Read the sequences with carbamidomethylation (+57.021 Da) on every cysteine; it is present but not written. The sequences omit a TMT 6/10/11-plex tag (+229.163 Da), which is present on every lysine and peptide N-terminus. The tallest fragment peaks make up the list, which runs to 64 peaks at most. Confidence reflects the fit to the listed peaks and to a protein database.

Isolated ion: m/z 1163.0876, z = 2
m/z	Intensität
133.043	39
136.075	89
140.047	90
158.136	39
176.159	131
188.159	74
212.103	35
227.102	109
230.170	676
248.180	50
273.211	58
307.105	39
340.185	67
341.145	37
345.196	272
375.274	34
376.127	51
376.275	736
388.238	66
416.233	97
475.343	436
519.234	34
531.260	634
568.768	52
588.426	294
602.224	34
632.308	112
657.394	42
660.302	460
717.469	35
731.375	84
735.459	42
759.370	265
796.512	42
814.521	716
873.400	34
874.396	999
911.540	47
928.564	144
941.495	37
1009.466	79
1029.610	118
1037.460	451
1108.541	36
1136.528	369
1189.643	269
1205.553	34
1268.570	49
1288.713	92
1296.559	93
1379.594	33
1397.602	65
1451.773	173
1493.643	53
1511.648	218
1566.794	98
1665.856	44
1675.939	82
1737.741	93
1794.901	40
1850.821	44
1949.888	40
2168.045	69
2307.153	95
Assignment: DADEVDYVCTNPEIVK
Assignment confidence: 99%
Close rivals: none found
Theoretical neutral mass: 2324.1612 Da | Precursor error: -0.2 ppm | Explained intensity: 89% | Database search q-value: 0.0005 | Observed mass: 2324.161 Da | Residues the ladder does not order: none
Peak labels:
| m/z | ion |
|---|---|
| 133.04 | imm(C(cam)) |
| 136.08 | imm(Y) |
| 212.10 | internal NP |
| 227.10 | internal PE |
| 230.17 | tag ion |
| 340.19 | internal PEI |
| 341.15 | internal NPE |
| 345.20 | b1 |
| 376.13 | internal CTN |
| 376.28 | y1 |
| 388.24 | a2 |
| 416.23 | b2 |
| 475.34 | y2 |
| 531.26 | b3 |
| 588.43 | y3 |
| 632.31 | a4 |
| 660.30 | b4 |
| 717.47 | y4 |
| 731.38 | a5 |
| 759.37 | b5 |
| 796.51 | y5-H2O |
| 814.52 | y5 |
| 874.40 | b6 |
| 911.54 | y6-NH3 |
| 928.56 | y6 |
| 1009.47 | a7 |
| 1029.61 | y7 |
| 1037.46 | b7 |
| 1136.53 | b8 |
| 1189.64 | y8 |
| 1268.57 | a9 |
| 1288.71 | y9 |
| 1296.56 | b9 |
| 1379.59 | b10-H2O |
| 1397.60 | b10 |
| 1451.77 | y10 |
| 1493.64 | b11-H2O |
| 1511.65 | b11 |
| 1566.79 | y11 |
| 1665.86 | y12 |
| 1737.74 | b13 |
| 1794.90 | y13 |
| 1850.82 | b14 |
| 1949.89 | b15 |

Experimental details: The sample comes from Nematostella vectensis. Sample details: material: decellularized mesoglea (extracellular matrix). The digesting enzyme was trypsin. Mass spectrometer: Q Exactive.